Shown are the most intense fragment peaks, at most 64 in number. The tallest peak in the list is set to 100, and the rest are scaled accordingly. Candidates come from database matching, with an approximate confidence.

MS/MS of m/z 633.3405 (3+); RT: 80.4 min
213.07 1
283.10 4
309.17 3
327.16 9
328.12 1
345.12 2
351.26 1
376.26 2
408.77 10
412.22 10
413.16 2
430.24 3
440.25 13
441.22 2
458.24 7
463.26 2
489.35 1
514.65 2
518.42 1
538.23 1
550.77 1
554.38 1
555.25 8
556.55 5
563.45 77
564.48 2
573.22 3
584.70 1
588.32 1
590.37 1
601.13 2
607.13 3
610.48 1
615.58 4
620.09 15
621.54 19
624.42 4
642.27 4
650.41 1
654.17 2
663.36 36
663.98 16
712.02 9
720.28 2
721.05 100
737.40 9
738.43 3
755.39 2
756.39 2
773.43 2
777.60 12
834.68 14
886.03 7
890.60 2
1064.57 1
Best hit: ETNLDSLPLVDTHSK(tmt), firm, 99%
PTMs: a TMT 6/10/11-plex tag on K15
Formula: C79[13C]4H137N20[15N]O29
Bond coverage: 7 of 14
Protein match: Vimentin (VIM, P08670)
Protein positions: 425-439
Protein's organism: Homo sapiens
Residues whose order the peaks leave open: E1-T2, P8-V10, D11-K15
Fragment assignments: b(3)-H2O at 327.16, b(3) at 345.12, y(5) 2+ at 408.77, a(4) at 430.24, b(4)-H2O at 440.25, b(4)-H2O iso1 at 441.22, b(4) at 458.24, b(5)-H2O at 555.25, y(8) 2+ at 563.45, b(5) at 573.22, y(9) 2+ at 620.09, b(6)-H2O at 642.27, y(10) 2+ at 663.36, y(11)-H2O 2+ at 712.02, y(11) 2+ at 721.05, b(7) at 773.43, y(12) 2+ at 777.60, y(13) 2+ at 834.68

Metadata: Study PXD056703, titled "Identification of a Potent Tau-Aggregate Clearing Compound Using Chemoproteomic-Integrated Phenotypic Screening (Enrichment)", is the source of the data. The biological source of the sample is Homo sapiens. Recorded for this sample: strain: SH-SY5Y; material: cell lysate; extract: streptavidin enrichment of probe-labelled proteins. Enzymatic digestion was performed using trypsin. The spectra come from Orbitrap Fusion Lumos, and fragmentation was by CID. MS2 resolution: low (0.5 m/z tolerance).